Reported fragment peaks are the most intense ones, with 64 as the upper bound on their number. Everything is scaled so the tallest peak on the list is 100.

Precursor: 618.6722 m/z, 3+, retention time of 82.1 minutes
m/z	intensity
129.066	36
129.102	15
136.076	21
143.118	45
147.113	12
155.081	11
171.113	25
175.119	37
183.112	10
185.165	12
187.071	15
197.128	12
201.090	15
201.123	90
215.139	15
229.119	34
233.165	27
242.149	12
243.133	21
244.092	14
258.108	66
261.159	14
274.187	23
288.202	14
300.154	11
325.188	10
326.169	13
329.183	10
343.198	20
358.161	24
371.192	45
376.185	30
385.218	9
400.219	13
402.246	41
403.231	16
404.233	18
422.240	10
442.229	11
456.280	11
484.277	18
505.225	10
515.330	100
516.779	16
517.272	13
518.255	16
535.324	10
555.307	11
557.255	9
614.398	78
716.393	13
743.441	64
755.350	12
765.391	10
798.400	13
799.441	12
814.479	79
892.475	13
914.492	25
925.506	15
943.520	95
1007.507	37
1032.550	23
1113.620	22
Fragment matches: 129.066 = b2, 143.118 = internal GI-CO, 171.113 = internal GI, 175.119 = y1, 187.071 = internal GE, 201.123 = internal EV-CO, 215.139 = internal EI-CO, 229.119 = internal EV, 242.149 = internal LAG, 243.133 = internal EI, 244.092 = internal GEG, 258.108 = b3, 288.202 = y2, 300.154 = internal EGI, 343.198 = a4, 371.192 = b4, 385.218 = y3-NH3, 402.246 = y3, 456.280 = a5, 484.277 = b5, 515.330 = y4, 614.398 = y5, 743.441 = y6, 798.400 = b9, 814.479 = y7, 925.506 = y8-H2O, 943.520 = y8, 1113.620 = y10
Call: GAEILAGEGIEAEVINLR [very high]
Mods: none | Molecular formula: C80H136N22O28 | Monoisotopic mass: 1852.9894 Da | Error: +2.9 ppm | Protein: Pyruvate dehydrogenase E1 component subunit beta (100120848, A0A7M7LM47) | Position in protein: 250-267 | Measured neutral mass: 1852.995 Da

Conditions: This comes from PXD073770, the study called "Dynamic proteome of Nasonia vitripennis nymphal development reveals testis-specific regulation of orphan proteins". The sample comes from Nasonia vitripennis. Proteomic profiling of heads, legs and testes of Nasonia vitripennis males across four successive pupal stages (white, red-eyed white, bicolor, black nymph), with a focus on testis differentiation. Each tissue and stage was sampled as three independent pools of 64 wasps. Digestion protease: trypsin. Instrument for these spectra: Q Exactive HF.